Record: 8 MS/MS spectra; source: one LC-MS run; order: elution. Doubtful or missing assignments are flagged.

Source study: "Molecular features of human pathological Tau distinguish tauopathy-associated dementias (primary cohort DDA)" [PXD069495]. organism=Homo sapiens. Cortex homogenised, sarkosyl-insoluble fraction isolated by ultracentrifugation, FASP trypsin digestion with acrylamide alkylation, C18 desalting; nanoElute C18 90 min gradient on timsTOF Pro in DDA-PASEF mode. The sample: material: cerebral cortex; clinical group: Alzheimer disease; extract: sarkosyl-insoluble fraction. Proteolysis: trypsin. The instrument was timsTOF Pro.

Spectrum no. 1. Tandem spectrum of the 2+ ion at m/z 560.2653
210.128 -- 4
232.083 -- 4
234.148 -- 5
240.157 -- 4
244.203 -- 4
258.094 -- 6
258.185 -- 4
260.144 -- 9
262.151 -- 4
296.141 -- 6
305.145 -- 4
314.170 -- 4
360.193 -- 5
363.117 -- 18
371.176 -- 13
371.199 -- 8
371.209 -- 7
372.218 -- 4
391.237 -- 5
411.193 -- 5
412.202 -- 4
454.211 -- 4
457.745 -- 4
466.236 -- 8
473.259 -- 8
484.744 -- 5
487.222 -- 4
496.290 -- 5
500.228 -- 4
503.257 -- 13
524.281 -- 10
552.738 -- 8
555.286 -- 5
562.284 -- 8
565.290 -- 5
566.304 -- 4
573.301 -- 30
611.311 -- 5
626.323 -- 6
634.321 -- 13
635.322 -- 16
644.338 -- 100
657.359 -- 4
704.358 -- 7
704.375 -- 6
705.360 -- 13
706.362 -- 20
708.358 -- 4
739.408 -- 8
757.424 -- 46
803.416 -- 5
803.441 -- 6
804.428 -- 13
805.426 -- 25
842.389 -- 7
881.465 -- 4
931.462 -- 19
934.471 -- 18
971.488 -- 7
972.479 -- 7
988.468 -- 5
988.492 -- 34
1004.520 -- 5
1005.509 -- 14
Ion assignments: y6 at 644.338 | y7 at 757.424 | y9 at 988.492 | y5 at 573.301 | y8 at 931.462 | b3 at 363.117 | y8++ at 466.236 | y7-H2O at 739.408 | y3 at 371.199 | y6-H2O at 626.323 | y5-H2O at 555.286 | y2 at 234.148 | b9++ at 487.222
Leading candidate: MGC[Propionamide]LATTHSK 99%
Elemental formula: C45H78N14O15S2
Precursor error: -4.6 ppm
From protein: 4-aminobutyrate aminotransferase, mitochondrial (ABAT, P80404)
Taxon: Homo sapiens
Cleavage: one end was not made by the enzyme
Order not fixed by the main ion series: none

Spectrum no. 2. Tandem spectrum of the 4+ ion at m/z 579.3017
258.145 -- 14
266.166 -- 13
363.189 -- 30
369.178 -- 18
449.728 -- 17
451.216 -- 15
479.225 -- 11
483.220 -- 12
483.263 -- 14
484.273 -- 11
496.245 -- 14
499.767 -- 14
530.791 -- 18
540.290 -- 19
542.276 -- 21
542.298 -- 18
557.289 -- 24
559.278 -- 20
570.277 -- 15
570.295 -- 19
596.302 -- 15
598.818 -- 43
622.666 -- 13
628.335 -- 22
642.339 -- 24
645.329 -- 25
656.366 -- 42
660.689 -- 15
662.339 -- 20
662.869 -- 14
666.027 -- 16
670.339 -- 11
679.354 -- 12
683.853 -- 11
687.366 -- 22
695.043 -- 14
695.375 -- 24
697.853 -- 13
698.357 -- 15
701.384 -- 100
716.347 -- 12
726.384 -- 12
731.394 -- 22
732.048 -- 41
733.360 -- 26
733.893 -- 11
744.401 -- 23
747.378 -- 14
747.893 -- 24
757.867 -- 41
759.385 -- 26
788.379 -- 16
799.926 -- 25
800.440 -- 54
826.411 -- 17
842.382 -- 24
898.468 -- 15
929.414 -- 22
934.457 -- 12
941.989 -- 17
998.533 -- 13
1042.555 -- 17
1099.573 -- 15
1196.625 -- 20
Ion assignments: y6 at 701.384 | y7 at 800.440 | y12++ at 598.818 | b15++ at 757.867 | y3 at 363.189 | y15++ at 799.926 | y20+++ 13C at 695.375 | y18+++ at 628.335 | y14++ at 731.394 | y12 at 1196.625 | y10 at 1042.555 | y18++ at 941.989 | y19+++ at 666.027 | y11 at 1099.573 | y13++ at 662.869 | y2-H2O at 258.145 | y20+++ at 695.043 | y19++ at 998.533 | b7 at 716.347 | y9-H2O++ at 484.273
Leading candidate: C[Propionamide]GSLGNIHHKPGGGQVE[Dehydrated]VKSEK 65%; C[Propionamide]GSLGNIHHKPGGGQVEVKS[Dehydrated]EK 10%; C[Propionamide]GSLGNIHHKPGGGQVEVKSE[Dehydrated]K 5%
From protein: Microtubule-associated protein tau (MAPT, P10636)
Taxon: Homo sapiens

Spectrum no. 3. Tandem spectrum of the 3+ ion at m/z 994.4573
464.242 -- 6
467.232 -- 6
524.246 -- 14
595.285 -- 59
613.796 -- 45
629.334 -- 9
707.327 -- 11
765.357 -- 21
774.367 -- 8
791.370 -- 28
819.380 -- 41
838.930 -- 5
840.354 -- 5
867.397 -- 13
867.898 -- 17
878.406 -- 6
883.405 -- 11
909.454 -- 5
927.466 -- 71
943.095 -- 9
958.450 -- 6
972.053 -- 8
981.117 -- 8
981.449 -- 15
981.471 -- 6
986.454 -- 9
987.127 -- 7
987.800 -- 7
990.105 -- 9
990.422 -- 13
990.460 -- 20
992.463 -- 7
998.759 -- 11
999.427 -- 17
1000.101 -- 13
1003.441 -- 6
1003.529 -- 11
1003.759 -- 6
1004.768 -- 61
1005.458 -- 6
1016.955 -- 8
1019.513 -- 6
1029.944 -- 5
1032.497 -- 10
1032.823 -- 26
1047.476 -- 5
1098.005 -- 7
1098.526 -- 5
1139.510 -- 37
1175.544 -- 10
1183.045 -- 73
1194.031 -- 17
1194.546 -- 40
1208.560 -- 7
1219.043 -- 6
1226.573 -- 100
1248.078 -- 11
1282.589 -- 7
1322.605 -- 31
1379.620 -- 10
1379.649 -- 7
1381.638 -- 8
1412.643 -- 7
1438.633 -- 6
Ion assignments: y20++ at 1194.031 | b11-H2O++ at 524.246 | y25++ at 1412.643 | y10 at 1379.649 | b15 at 1438.633 | y15++ at 958.450 | b20++ at 1047.476
Leading candidate: RPGGEPSPEGTTGQSYNQYSQRYHQR picked at isotope +1 25%; RPGGEPSPEGTTGQSYN[Deamidated]QYSQRYHQR 10%; RPGGEPSPEGTTGQSYNQYSQ[Deamidated]RYHQR 10%; RPGGEPSPEGTTGQSYNQYSQRYHQ[Deamidated]R 10%

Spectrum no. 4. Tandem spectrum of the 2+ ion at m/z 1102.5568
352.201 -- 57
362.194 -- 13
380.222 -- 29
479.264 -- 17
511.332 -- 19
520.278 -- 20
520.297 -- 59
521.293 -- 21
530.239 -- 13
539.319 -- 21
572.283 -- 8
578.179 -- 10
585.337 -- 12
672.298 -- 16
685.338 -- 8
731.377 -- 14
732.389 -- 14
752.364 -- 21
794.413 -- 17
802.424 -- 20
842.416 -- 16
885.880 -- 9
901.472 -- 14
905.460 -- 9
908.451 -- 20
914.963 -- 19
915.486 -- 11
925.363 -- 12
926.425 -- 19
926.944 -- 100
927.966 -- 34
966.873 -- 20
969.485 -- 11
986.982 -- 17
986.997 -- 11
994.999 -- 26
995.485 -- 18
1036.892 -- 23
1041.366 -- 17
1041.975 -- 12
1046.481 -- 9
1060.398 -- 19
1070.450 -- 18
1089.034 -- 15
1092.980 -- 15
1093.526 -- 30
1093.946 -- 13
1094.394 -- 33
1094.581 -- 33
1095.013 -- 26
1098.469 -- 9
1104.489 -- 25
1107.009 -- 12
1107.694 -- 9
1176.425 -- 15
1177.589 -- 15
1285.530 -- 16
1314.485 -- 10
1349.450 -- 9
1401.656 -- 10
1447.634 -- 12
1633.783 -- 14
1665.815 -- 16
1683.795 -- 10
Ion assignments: b5 at 520.297 | b3 at 352.201 | parent-NH3++ at 1093.526 | y18++ at 994.999 | b8 at 802.424 | y15++ at 842.416 | y15-H2O at 1665.815 | b7 at 731.377 | y15 at 1683.795 | y12 at 1401.656 | y8 at 905.460
Leading candidate: TLHPAPNAPQPC[Propionamide]QVSSLSER picked at isotope +1 45%

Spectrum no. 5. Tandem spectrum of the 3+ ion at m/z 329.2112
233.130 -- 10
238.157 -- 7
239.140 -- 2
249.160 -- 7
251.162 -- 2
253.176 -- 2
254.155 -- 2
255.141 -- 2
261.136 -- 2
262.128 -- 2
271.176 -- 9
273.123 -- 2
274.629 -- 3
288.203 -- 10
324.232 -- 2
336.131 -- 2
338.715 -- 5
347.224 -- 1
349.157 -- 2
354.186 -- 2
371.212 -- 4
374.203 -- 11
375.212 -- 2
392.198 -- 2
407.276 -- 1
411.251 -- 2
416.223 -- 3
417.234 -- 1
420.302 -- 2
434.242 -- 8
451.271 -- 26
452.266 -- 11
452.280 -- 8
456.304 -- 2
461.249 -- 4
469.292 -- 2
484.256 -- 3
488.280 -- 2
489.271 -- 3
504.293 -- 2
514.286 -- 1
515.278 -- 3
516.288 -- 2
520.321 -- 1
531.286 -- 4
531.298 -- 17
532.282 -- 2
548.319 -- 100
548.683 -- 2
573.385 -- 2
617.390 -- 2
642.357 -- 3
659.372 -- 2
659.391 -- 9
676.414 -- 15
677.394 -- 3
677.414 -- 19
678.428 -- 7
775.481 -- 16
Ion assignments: y4 at 548.319 | y3 at 451.271 | y4-NH3 at 531.298 | y6 at 775.481 | y5 at 676.414 | y2 at 288.203 | y5-NH3 at 659.391 | y2-NH3 at 271.176 | y3-NH3 at 434.242 | y5++ at 338.715 | b4-H2O at 420.302
Leading candidate: PLVKPYLR 99%
Elemental formula: C48H80N12O10
Precursor error: -0.3 ppm
Cleavage: one end was not made by the enzyme
Order not fixed by the main ion series: P1-L2, L7-R8

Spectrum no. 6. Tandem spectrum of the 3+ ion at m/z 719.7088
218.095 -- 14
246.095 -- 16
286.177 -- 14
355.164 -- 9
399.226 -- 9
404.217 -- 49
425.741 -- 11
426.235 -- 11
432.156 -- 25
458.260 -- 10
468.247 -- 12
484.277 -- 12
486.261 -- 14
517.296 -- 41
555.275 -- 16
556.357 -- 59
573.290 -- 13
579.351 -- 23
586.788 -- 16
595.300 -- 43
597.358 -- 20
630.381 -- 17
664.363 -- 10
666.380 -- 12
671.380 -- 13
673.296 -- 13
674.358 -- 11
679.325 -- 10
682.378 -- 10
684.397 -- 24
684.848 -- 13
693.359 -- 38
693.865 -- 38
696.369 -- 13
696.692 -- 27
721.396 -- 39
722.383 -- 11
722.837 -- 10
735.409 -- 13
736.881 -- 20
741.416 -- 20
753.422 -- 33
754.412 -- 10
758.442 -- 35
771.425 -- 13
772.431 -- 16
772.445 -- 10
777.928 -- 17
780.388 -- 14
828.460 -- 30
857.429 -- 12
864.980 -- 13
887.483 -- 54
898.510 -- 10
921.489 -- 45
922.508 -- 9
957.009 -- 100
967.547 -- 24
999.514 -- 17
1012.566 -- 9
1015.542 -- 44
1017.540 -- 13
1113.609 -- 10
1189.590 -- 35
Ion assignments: y8 at 887.483 | y4 at 404.217 | y9 at 1015.542 | y10++ at 595.300 | y5 at 517.296 | y12++ 13C at 693.865 | y12++ at 693.359 | y7 at 758.442 | y10 at 1189.590 | b8-H2O at 753.422 | int. C[Propionamide]QE at 432.156 | b7 at 684.397 | b10 at 967.547 | b6-H2O at 579.351 | y13++ at 736.881 | y7-NH3 at 741.416 | b6 at 597.358 | y6 at 630.381 | b8 13C at 772.431 | y10-NH3++ at 586.788 | y14++ at 780.388 | b3 at 286.177 | y12-NH3++ at 684.848 | b8 at 771.425 | b5 at 484.277 | b7-H2O at 666.380 | int. SPTI at 399.226
Leading candidate: VVSPTISSPVC[Propionamide]QEQLIEAGK picked at isotope +1 90%
Elemental formula: C93H158N24O32S
From protein: Talin-2 (TLN2, Q9Y4G6)
Taxon: Homo sapiens
Order not fixed by the main ion series: V1-S3, P4-T5, P9-V10, E17-K20

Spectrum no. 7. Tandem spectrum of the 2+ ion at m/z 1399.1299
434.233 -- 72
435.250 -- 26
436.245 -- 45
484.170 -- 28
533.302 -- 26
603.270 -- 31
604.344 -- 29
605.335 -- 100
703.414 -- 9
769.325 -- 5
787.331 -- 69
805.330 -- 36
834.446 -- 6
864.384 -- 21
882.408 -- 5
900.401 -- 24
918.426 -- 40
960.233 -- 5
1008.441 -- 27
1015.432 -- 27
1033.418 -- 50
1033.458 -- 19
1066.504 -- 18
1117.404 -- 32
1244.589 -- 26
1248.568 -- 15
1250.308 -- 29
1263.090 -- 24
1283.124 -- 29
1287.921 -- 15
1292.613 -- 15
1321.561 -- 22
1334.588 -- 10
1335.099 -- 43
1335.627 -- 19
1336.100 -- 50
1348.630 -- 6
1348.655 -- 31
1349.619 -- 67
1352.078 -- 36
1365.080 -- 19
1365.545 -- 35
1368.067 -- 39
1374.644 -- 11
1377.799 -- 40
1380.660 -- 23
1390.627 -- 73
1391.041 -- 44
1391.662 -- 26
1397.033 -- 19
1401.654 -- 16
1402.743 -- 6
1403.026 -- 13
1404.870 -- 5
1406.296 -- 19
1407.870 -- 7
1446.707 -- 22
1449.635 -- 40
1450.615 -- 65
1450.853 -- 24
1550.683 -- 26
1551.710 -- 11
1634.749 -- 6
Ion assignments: parent-NH3++ at 1390.627 | y4 at 434.233 | b10-H2O at 787.331 | y27++ at 1335.099 | b11 at 918.426 | b16 at 1449.635 | b10 at 805.330 | b8 at 603.270 | y6 at 604.344 | b12-H2O at 1015.432 | y15 at 1550.683 | y5 at 533.302 | b11-H2O at 900.401 | b12 at 1033.458 | b15 at 1334.588 | y7 at 703.414 | y8 at 834.446 | y13 at 1348.630
Leading candidate: GAGAASSTDSLDTLSN[Deamidated]GPEGC[Propionamide]MVAVATSR 45%

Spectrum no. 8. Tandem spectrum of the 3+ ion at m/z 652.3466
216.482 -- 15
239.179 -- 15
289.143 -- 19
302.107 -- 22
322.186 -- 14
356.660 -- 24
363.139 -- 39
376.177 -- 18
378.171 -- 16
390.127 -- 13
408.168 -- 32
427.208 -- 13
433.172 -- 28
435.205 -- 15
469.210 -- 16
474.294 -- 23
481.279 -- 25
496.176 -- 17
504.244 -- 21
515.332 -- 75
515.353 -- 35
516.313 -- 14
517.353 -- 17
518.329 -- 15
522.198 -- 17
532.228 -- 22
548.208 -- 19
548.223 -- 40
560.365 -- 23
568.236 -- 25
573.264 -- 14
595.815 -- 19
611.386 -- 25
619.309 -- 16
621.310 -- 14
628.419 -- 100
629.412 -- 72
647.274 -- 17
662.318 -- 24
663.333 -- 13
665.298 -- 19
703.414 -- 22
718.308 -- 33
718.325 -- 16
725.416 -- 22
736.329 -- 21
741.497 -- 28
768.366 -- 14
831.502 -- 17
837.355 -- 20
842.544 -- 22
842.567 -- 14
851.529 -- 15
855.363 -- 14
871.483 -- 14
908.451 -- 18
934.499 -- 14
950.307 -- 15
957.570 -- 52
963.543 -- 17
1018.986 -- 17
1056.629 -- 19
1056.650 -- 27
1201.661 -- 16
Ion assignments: y5 at 628.419 | y4 at 515.332 | y8 at 957.570 | y6 at 741.497 | y5-NH3 at 611.386 | y7 at 842.544 | b6 at 736.329 | b6-H2O at 718.325
Leading candidate: AVDYTWYVDTILNLIR 90%
Elemental formula: C92H139N21O26
Precursor error: -1.0 ppm
From protein: AP-2 complex subunit alpha-2 (AP2A2, O94973)
Taxon: Homo sapiens
Cleavage: one end was not made by the enzyme
Order not fixed by the main ion series: A1-W6, Y7-V8, N13-R16